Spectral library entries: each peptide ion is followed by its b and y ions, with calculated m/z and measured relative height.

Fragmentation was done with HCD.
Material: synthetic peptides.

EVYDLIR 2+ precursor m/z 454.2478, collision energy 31
  175.119(0.240) [y1]
  229.118(0.090) [b2]
  288.203(0.240) [y2]
  340.192(0.030) [y5^2+]
  392.182(0.070) [b3]
  401.287(0.530) [y3]
  516.314(0.780) [y4]
  679.377(1.000) [y5]
  778.446(0.040) [y6]

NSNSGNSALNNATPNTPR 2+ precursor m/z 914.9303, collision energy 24
  202.082(0.050) [b2]
  272.172(0.180) [y2]
  316.125(0.020) [b3]
  373.219(0.060) [y3]
  403.157(0.040) [b4]
  460.179(0.020) [b5]
  487.262(0.020) [y4]
  574.222(0.020) [b6]
  584.315(1.000) [y5]
  661.254(0.040) [b7]
  685.363(0.240) [y6]
  732.291(0.030) [b8]
  756.400(0.080) [y7]
  814.393(0.040) [y16^2+]
  845.375(0.050) [b9]
  857.909(0.020) [y17^2+]
  870.443(0.110) [y8]
  959.418(0.030) [b10]
  984.486(0.190) [y9]
  1073.461(0.030) [b11]
  1097.570(0.160) [y10]
  1144.498(0.050) [b12]
  1168.607(0.100) [y11]
  1245.545(0.140) [b13]
  1255.639(0.070) [y12]
  1369.682(0.030) [y13]
  1426.703(0.050) [y14]
  1456.641(0.020) [b15]
  1513.735(0.030) [y15]
  1557.689(0.030) [b16]

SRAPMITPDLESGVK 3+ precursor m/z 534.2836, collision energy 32
  147.113(0.080) [y1]
  206.619(0.020) [b4^2+]
  244.140(0.030) [b2]
  246.181(0.010) [y2]
  272.139(0.010) [b5^2+]
  303.203(0.030) [y3]
  315.178(0.100) [b3]
  328.681(0.030) [b6^2+]
  379.205(0.250) [b7^2+]
  390.235(0.150) [y4]
  412.230(0.010) [b4]
  422.724(0.810) [y8^2+]
  473.248(0.110) [y9^2+]
  519.277(0.090) [y5]
  543.271(0.660) [b5]
  632.361(0.220) [y6]
  656.355(0.630) [b6]
  747.388(0.270) [y7]
  757.403(0.300) [b7]
  844.441(1.000) [y8]
  945.489(0.110) [y9]
  969.482(0.010) [b9]
  1058.573(0.010) [y10]

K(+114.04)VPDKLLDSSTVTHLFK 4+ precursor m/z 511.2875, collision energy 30
  147.113(0.130) [y1]
  272.666(0.050) [y4^2+]
  294.181(0.120) [y2]
  323.190(0.070) [y5^2+]
  341.698(0.030) [b5^2+]
  342.214(0.230) [b2]
  372.724(0.040) [y6^2+]
  398.240(0.020) [b6^2+]
  407.265(0.100) [y3]
  423.248(0.060) [y7^2+]
  454.782(0.020) [b7^2+]
  466.764(0.070) [y8^2+]
  496.952(0.030) [y13^3+]
  500.275(0.040) [b13^3+]
  510.280(0.170) [y9^2+]
  535.294(0.020) [y14^3+]
  544.324(0.140) [y4]
  545.962(0.030) [b14^3+]
  554.293(0.010) [b4]
  555.811(0.020) [b9^2+]
  567.645(1.000) [y15^3+]
  567.793(0.210) [y10^2+]
  599.327(0.030) [b10^2+]
  600.668(0.050) [y16^3+]
  624.335(0.190) [y11^2+]
  645.372(0.370) [y5]
  649.851(0.020) [b11^2+]
  680.877(0.060) [y12^2+]
  682.388(0.140) [b5]
  744.440(0.180) [y6]
  744.925(0.080) [y13^2+]
  749.909(0.010) [b13^2+]
  795.472(0.050) [b6]
  802.438(0.090) [y14^2+]
  845.488(0.140) [y7]
  850.965(0.210) [y15^2+]
  900.499(0.030) [y16^2+]
  932.520(0.070) [y8]
  1019.552(0.060) [y9]
  1134.579(0.060) [y10]

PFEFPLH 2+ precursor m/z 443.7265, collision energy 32
  156.077(1.000) [y1]
  245.128(0.230) [b2]
  269.161(0.100) [y2]
  366.214(0.550) [y3]
  374.171(0.210) [b3]
  513.282(0.220) [y4]
  521.239(0.130) [b4]
  618.292(0.030) [b5]
  642.325(0.070) [y5]
  789.393(0.150) [y6]